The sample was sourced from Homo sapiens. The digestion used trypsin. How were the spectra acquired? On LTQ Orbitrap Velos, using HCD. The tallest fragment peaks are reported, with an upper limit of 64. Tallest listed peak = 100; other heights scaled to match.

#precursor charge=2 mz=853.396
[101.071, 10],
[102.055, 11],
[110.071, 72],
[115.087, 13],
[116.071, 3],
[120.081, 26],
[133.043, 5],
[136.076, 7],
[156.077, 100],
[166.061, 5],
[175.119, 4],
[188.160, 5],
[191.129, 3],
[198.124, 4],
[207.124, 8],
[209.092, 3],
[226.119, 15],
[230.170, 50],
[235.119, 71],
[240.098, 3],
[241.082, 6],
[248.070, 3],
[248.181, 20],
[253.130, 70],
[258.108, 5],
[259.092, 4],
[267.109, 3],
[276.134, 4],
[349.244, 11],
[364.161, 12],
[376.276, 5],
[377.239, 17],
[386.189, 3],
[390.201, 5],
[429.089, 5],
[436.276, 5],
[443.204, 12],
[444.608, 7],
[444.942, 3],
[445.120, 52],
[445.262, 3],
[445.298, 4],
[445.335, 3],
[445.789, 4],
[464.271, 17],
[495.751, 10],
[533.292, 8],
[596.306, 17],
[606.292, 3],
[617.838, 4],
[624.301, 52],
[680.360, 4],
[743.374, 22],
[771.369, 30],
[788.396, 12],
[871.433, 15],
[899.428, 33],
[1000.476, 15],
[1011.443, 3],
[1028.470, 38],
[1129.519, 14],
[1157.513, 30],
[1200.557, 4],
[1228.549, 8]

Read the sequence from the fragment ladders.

Neutral mass 1704.777 Da (precursor m/z 853.396, 2+).

b series, reading in from the N-terminus, initial value a proton (1.007):
b1 377.239: +376.232 = F with the terminal +229.16
b2 464.271: +87.032 = S
b3 624.301: +160.030 = C(+57.02)
b4 771.369: +147.068 = F
b5 899.428: +128.059 = Q
b6 1028.470: +129.042 = E
b7 1157.513: +129.043 = E
b8 1228.549: +71.036 = A
From: last b ion; to: whole peptide (MH+ - H2O); difference: 459.23 = an unread stretch

What the steps support is (tmt)-FSC(cam)FQEEA(459.23 Da); they leave the rest open.

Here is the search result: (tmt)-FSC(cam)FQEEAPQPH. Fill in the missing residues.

459.23: PQPH, 459.223 by calculation
Its calculated mass is 1704.777 Da, and the precursor gives 1704.777.

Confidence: near certain
Annotated peaks: 156.077 = y1 | 110.071 = immonium H | 235.119 = y2-H2O | 253.130 = y2 | 624.301 = b3 | 230.170 = whole tag | 1028.470 = b6 | 899.428 = b5 | 1157.513 = b7 | 771.369 = b4 | 120.081 = immonium F | 743.374 = a4 | 377.239 = b1 | 596.306 = a3 | 464.271 = b2 | 226.119 = internal PQ | 871.433 = a5 | 1000.476 = a6 | 1129.519 = a7 | 364.161 = y3-NH3 | 349.244 = a1 | 102.055 = immonium E | 101.071 = immonium Q | 1228.549 = b8 | 241.082 = internal EE-H2O | 258.108 = internal QE | 133.043 = immonium C(cam) | 436.276 = a2 | 198.124 = internal PQ-CO | 1200.557 = a8 | 276.134 = internal FQ | 259.092 = internal EE | 248.070 = internal SC(cam) | 606.292 = b3-H2O | 1011.443 = b6-NH3 | 240.098 = internal QE-H2O